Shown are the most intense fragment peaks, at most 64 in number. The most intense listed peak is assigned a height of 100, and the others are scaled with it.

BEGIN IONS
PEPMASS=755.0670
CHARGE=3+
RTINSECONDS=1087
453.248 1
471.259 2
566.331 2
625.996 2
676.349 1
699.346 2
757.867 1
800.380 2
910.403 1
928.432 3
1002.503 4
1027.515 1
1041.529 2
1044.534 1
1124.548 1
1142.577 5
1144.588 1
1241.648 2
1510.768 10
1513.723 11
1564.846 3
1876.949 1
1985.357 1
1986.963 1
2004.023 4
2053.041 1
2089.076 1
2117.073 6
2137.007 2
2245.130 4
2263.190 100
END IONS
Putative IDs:
  LRENADSLQASLRPHADELK | 60%
Assigned peaks: 1564.846: y14, 699.346: b6, 1027.515: b9, 2004.023: b18, 1002.503: b18^2, 2117.073: b19, 1986.963: b18-NH3, 2089.076: a19, 2263.190: precursor

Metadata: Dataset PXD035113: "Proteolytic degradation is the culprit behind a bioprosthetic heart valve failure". The specimen is from Homo sapiens. The enzyme used for digestion was trypsin. Instrument = maXis.